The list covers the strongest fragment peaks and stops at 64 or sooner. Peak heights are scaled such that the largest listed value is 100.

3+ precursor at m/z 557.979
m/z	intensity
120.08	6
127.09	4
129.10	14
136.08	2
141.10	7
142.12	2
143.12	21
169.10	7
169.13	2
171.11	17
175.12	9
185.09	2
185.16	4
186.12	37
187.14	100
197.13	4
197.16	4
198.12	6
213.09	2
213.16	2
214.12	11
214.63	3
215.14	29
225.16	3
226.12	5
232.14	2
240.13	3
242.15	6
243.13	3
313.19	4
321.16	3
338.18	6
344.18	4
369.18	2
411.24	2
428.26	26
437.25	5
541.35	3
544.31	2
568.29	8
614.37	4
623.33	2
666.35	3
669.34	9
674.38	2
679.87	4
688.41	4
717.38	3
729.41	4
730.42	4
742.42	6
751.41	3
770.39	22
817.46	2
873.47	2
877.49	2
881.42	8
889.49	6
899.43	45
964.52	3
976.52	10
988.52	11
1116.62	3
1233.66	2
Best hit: VAAVTNKGNEFIPVGR
Match probability: 99%
Chemical formula: C74H122N22O22
Theoretical neutral mass: 1670.9104 Da
Residues whose order the peaks leave open: V1-A2, T5-N6, G8-N9, P13-V14
Fragment annotation:
120.08	6	imm(F)
127.09	4	n/a
129.10	14	n/a
136.08	2	n/a
141.10	7	n/a
142.12	2	n/a
143.12	21	a2
169.10	7	n/a
169.13	2	n/a
171.11	17	b2
175.12	9	y1
185.09	2	n/a
185.16	4	n/a
186.12	37	n/a
187.14	100	n/a
197.13	4	n/a
197.16	4	n/a
198.12	6	n/a
213.09	2	n/a
213.16	2	n/a
214.12	11	n/a
214.63	3	y4^2+
215.14	29	n/a
225.16	3	n/a
226.12	5	n/a
232.14	2	y2
240.13	3	n/a
242.15	6	b3
243.13	3	n/a
313.19	4	n/a
321.16	3	n/a
338.18	6	n/a
344.18	4	n/a
369.18	2	n/a
411.24	2	y4-17
428.26	26	y4
437.25	5	n/a
541.35	3	y5
544.31	2	n/a
568.29	8	n/a
614.37	4	n/a
623.33	2	n/a
666.35	3	y12^2+
669.34	9	n/a
674.38	2	n/a
679.87	4	n/a
688.41	4	y6
717.38	3	n/a
729.41	4	n/a
730.42	4	n/a
742.42	6	n/a
751.41	3	y14^2+
770.39	22	n/a
817.46	2	y7
873.47	2	n/a
877.49	2	n/a
881.42	8	n/a
889.49	6	n/a
899.43	45	n/a
964.52	3	n/a
976.52	10	n/a
988.52	11	y9
1116.62	3	y10
1233.66	2	n/a
Apparently also in the isolation window: TLETTMVYR (2+, m/z 557.28): 215.14 b2, 338.18 y2, 344.18 b3, 437.25 y3, 568.29 y4, 669.34 y5, 770.39 y6, 899.43 y7

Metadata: The sample is from Caulobacter vibrioides. The study maps protein interaction partners of the cell-division regulator DipM and its autolysin targets in Caulobacter crescentus by crosslinking co-immunoprecipitation and mass spectrometry. These runs belong to the SdpA-FLAG bait experiment, in which the FLAG-tagged lytic transglycosylase SdpA is compared with an untagged SdpA control strain. Experimental condition: strain: NA1000 derivative; material: cells; extract: anti-FLAG co-immunoprecipitation after formaldehyde crosslinking. Proteins were proteolysed with trypsin. For these measurements the instrument was Q Exactive Plus and fragmentation was done by HCD.